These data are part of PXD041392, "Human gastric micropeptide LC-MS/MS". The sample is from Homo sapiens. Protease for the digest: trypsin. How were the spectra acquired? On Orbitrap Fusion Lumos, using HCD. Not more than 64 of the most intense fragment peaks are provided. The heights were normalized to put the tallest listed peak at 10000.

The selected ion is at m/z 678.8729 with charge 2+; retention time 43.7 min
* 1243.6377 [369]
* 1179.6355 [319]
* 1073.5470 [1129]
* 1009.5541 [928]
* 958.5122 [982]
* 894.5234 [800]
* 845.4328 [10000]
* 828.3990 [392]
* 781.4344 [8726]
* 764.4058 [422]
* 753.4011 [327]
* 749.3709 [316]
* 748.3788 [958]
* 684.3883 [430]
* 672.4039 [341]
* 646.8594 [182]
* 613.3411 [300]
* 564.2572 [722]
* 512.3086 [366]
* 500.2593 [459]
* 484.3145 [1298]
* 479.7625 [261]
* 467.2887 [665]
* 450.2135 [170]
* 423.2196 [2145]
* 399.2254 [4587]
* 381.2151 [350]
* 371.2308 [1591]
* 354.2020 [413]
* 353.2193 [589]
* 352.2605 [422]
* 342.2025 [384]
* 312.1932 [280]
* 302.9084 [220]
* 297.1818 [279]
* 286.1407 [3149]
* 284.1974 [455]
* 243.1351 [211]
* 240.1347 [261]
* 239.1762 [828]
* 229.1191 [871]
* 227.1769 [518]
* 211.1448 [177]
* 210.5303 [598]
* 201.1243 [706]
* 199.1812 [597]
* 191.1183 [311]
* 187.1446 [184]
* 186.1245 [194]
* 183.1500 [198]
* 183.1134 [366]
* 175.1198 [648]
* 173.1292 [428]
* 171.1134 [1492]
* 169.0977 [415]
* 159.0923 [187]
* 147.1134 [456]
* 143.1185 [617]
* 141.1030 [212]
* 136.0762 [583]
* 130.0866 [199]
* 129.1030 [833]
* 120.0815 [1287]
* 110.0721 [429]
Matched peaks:
- y7+, 845.4328
- y7-CH4SO+, 781.4344
- b4+, 399.2254
- int. GLD, 286.1407
- y7++, 423.2196
- a4+, 371.2308
- b2+, 171.1134
- a5+, 484.3145
- y9+, 1073.5470
- y8+, 958.5122
- y6+, 748.3788
- int. LD, 229.1191
- y8-CH4SO+, 894.5234
- y4+, 564.2572
- int. LD-CO, 201.1243
- y1+, 175.1198
- a2+, 143.1185
- y4-CH4SO+, 500.2593
- b3+, 284.1974
- int. PA, 169.0977
- y7-NH3+, 828.3990
- int. LDL, 342.2025
- b5+, 512.3086
- b4-H2O+, 381.2151
- y5-CH4SO+, 613.3411
- y8++, 479.7625
- int. PA-CO, 141.1030
- int. LP-CO, 183.1500
- int. LP, 211.1448
- y3+, 450.2135
Leading candidate: IGLDLPALNM(+15.99)QR, probability 0.99
Monoisotopic mass: 1355.7231 Da
Precursor error: +6.0 ppm
Intensity explained: 75%
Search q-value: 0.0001
Taxon: Homo sapiens
Neutral mass: 1355.731 Da
Residues the ladder does not order: I1-G2, A7-L8, M10-Q11